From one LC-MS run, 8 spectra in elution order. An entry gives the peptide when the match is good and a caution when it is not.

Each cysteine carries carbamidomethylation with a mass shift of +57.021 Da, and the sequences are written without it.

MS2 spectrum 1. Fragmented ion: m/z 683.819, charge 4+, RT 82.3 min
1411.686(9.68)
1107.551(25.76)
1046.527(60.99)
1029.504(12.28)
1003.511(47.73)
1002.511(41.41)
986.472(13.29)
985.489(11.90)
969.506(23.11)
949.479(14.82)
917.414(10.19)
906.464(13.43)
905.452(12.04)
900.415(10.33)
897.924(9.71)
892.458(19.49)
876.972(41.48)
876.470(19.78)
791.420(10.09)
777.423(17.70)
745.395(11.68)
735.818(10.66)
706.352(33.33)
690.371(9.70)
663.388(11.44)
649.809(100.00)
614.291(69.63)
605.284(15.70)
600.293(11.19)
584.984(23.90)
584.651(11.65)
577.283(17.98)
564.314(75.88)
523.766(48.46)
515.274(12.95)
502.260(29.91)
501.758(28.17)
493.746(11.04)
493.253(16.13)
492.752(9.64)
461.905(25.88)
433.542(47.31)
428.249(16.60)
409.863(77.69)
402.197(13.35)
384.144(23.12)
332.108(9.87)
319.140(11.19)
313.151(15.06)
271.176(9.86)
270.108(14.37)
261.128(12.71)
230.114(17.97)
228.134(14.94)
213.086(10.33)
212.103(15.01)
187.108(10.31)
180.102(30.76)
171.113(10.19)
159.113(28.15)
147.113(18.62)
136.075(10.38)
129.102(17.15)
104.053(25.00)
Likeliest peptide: unassigned

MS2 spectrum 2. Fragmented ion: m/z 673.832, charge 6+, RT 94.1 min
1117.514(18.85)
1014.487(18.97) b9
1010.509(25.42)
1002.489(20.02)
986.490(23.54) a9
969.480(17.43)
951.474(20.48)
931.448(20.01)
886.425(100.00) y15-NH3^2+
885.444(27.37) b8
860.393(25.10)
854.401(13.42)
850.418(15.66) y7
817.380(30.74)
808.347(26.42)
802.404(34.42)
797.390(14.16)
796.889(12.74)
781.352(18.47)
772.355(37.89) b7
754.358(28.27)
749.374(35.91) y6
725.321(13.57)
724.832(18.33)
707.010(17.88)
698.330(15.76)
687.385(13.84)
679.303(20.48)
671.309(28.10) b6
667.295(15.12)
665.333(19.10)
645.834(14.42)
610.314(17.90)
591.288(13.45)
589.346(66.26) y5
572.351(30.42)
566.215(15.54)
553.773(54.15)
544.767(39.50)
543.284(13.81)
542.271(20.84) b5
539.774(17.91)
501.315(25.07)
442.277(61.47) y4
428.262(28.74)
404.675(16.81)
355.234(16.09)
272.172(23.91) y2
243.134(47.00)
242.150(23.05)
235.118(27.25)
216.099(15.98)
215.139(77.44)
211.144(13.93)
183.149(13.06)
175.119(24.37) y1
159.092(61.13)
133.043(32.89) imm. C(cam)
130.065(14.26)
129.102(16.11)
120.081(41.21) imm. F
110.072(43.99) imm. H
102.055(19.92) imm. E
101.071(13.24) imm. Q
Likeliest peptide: RQEGAETLELSADGRPVTTHTRDPPVVDCTCFGLPR (confidence 90%)
Likely interfering peptide: IEDSEPHIPLIDDTDAEDDAPTKR (4+, m/z 673.82): b2 243.13, y4 501.32, y5 572.35, y7 802.40, b7 808.35, y8 931.45, y9 1002.49, y10 1117.51

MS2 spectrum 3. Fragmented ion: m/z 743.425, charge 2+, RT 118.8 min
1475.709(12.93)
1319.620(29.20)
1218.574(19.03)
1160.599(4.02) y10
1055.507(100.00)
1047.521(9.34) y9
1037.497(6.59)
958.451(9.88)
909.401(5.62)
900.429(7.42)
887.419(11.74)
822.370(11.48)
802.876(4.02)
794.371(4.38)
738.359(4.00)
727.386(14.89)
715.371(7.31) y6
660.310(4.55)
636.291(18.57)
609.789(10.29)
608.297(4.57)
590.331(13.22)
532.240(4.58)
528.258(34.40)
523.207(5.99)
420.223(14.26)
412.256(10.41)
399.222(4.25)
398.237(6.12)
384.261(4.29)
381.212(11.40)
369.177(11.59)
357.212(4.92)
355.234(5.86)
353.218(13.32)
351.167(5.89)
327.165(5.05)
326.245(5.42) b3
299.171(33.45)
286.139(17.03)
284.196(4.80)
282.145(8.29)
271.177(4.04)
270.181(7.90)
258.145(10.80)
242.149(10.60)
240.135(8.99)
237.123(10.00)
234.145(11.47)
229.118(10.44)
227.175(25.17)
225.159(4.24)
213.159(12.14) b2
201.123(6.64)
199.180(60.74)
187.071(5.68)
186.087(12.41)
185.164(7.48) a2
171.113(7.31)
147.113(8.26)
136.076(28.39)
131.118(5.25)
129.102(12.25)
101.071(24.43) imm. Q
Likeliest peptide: VLIIFNAPSLQDR (confidence 60%)
Likely interfering peptide: ILQGLVEGVTYPACHGIWSK (3+, m/z 743.39): y1 147.11, b2 227.18, y2 234.15, b3 355.23, b4 412.26, y3 420.22, y5 590.33, y6 727.39, y7 887.42, y8 958.45, y9 1055.51, y10 1218.57, y11 1319.62, y13 1475.71

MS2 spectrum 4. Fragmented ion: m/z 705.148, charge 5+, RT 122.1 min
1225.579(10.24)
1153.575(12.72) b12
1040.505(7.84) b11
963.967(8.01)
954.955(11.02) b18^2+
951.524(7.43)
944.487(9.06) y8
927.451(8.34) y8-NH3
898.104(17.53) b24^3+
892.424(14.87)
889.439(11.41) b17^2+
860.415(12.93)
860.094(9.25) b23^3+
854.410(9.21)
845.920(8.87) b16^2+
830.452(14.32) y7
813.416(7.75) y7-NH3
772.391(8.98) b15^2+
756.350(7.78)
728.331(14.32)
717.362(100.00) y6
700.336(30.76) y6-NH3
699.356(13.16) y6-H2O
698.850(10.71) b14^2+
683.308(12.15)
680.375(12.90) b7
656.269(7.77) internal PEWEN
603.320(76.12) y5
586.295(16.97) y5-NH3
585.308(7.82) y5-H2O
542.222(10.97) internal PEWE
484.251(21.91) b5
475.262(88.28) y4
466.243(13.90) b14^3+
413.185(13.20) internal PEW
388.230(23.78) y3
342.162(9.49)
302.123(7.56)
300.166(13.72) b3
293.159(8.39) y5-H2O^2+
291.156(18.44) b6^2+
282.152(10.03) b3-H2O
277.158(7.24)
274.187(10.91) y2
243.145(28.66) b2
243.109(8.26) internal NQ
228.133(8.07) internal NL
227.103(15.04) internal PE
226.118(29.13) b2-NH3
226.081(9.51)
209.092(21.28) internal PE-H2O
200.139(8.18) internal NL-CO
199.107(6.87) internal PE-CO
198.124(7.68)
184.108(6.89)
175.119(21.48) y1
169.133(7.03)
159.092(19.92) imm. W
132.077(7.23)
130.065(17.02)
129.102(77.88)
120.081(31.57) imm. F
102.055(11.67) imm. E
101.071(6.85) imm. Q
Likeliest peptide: NKGPSPVSSEGIKDFFSMKPEWENLNQSNVR (confidence 98%)

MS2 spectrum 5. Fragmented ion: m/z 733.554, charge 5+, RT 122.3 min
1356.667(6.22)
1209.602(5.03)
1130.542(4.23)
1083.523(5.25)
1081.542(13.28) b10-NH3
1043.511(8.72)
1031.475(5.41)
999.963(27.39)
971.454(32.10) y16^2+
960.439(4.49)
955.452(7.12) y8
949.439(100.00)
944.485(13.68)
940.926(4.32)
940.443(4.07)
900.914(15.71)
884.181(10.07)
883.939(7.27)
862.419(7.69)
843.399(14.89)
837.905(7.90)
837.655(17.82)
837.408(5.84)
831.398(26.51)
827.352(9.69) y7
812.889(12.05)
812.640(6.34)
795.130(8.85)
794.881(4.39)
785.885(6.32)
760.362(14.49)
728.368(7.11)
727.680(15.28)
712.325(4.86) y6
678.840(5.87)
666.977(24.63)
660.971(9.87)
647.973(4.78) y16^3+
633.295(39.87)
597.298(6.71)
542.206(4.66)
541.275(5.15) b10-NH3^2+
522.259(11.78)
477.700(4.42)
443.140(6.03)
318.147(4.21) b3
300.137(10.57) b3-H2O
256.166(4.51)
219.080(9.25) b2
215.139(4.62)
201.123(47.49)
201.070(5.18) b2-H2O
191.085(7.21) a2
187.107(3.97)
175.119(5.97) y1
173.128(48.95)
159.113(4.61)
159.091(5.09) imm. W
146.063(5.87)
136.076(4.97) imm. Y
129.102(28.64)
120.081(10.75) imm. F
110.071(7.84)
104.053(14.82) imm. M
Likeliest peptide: MSVVAPVREEYADFKPFEQAWEVKDTYEGSR (confidence 60%)
Likely interfering peptide: SLTPDDDVFQHLAYTYASR (3+, m/z 733.68): b2 201.12, y5 597.30, y6 760.36, y7 831.40, y8 944.49, y10 1209.60, y11 1356.67

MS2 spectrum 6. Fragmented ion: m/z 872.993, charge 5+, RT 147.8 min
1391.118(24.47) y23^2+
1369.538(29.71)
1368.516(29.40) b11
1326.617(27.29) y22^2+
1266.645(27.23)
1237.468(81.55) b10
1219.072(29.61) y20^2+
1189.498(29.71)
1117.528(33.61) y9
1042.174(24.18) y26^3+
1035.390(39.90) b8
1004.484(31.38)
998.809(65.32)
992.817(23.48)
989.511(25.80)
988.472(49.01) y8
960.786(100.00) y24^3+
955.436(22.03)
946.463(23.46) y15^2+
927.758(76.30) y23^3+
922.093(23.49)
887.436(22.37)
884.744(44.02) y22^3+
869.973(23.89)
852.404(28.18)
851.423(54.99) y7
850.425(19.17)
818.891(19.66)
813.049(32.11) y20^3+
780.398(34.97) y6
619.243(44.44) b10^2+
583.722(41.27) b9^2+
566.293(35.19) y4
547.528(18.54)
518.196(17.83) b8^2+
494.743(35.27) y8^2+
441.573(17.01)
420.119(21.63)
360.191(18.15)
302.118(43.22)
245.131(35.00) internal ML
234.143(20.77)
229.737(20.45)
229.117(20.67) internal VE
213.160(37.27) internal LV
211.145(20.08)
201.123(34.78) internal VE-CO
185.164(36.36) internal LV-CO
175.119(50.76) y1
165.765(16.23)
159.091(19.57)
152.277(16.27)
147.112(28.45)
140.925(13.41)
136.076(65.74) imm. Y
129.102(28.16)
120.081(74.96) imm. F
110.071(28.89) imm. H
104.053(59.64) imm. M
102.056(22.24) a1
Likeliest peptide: ELHDM(ox)FMDMAMLVESQGEMIDRIEYNVEHAVDYVER (confidence 55%) / ELHDMFM(ox)DMAMLVESQGEMIDRIEYNVEHAVDYVER (confidence 35%)
These differ only in where the modification sits.

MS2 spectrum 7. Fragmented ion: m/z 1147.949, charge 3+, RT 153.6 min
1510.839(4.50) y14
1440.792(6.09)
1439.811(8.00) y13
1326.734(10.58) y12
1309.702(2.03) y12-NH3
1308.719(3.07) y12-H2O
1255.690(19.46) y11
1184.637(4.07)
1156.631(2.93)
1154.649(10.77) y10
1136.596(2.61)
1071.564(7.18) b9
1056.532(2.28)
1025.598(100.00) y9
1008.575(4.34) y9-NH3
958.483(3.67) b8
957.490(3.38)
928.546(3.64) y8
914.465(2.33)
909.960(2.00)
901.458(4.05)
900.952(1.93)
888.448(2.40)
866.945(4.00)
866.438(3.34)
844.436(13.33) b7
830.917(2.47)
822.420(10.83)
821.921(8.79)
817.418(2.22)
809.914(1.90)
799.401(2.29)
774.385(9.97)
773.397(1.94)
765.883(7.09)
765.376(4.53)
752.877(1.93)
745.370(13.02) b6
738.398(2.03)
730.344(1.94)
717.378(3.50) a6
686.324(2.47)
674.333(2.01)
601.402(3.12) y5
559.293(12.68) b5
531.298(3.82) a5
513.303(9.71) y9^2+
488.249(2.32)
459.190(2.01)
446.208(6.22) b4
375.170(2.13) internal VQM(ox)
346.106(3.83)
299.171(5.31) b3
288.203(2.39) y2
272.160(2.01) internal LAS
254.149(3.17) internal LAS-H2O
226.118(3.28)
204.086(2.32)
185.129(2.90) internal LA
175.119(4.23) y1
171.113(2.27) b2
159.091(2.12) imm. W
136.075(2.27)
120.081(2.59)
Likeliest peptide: AVQM(ox)LWVNLIM(ox)DTLASLALATEPPTESLLLR (confidence 99%)

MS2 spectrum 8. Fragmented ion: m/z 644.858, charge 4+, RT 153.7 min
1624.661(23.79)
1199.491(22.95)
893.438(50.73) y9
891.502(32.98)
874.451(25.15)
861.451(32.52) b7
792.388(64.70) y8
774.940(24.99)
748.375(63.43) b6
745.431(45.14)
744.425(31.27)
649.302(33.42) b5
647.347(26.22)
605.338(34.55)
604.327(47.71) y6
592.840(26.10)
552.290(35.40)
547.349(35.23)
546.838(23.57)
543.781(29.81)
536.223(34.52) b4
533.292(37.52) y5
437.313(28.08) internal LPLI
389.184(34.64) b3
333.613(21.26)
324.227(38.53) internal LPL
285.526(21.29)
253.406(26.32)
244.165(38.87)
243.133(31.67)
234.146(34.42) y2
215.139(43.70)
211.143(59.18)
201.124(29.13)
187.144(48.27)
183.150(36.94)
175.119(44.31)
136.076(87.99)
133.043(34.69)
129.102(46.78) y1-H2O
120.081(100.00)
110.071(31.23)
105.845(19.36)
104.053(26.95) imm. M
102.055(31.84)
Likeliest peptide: M(ox)LQM(ox)LVLPLIISSLVTGMAALDSK (confidence 90%)

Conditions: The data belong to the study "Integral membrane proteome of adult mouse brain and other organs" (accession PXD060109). Material from Mus musculus was analysed. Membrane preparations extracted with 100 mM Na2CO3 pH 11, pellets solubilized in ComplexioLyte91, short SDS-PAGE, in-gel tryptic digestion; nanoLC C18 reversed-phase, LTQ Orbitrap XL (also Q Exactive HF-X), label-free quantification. Sample details: genotype: wild type; material: forebrain; extract: integral membrane fraction (carbonate-extracted); time: adult. Proteins were digested with trypsin.